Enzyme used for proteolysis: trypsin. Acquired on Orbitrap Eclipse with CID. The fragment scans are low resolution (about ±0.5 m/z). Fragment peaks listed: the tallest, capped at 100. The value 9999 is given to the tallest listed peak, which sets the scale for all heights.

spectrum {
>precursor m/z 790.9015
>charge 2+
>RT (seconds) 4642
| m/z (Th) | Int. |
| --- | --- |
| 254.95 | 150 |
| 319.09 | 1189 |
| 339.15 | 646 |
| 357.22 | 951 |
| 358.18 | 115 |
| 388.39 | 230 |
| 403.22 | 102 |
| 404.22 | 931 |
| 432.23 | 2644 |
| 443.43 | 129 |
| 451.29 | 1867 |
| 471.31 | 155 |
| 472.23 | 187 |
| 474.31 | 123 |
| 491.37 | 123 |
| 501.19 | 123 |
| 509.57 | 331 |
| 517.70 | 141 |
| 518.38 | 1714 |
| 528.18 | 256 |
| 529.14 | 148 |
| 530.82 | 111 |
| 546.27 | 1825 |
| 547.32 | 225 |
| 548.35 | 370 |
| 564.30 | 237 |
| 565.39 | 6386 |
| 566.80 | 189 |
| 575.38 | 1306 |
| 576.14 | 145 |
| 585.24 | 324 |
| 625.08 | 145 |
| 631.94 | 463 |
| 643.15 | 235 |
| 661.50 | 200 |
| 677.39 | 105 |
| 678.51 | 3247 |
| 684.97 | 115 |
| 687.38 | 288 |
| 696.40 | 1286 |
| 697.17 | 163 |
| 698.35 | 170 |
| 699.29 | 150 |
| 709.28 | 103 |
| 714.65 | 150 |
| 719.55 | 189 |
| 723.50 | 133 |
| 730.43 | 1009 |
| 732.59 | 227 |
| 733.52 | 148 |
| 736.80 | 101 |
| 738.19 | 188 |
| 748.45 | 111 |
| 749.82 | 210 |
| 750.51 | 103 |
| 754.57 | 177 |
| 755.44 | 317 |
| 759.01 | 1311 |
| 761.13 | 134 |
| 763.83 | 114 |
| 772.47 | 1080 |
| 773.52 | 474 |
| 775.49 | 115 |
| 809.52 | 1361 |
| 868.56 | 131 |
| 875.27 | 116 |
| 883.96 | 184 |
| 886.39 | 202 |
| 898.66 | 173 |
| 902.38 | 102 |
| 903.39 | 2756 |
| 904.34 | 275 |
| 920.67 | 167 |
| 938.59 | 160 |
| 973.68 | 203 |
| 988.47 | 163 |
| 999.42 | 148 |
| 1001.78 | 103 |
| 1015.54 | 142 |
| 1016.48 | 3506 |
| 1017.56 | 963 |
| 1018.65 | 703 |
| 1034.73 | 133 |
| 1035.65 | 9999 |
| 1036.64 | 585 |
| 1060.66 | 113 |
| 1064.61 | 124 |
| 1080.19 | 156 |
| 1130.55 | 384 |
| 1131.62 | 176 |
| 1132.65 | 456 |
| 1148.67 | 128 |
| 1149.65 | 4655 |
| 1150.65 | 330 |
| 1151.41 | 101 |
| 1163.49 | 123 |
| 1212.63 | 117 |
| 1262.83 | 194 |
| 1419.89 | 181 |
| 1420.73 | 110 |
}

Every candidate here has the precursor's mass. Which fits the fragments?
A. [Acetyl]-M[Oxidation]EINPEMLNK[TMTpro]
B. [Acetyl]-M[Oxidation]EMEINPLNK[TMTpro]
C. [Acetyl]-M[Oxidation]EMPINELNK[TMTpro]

Option A. Looking at matched b and y ions, we get 20 for A, 13 for B and 15 for C.

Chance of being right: 99%
What each peak is: 319.09 b2+, 404.22 a3+, 432.23 b3+, 451.29 y1+, 518.38 y6++ or a4+, 528.18 b4-H2O+, 546.27 b4+, 548.35 y2-NH3+, 565.39 y2+, 575.38 y7++, 631.94 y8++, 678.51 y3+, 687.38 y9-H2O++, 696.40 y9++, 755.44 b6-NH3+, 772.47 b6+, 773.52 b6+ 13C, 809.52 y4+, 886.39 b7-NH3+, 903.39 b7+, 904.34 b7+ 13C, 1016.48 b8+, 1035.65 y6+, 1036.64 y6+ 13C, 1130.55 b9+, 1132.65 y7-NH3+, 1149.65 y7+, 1150.65 y7+ 13C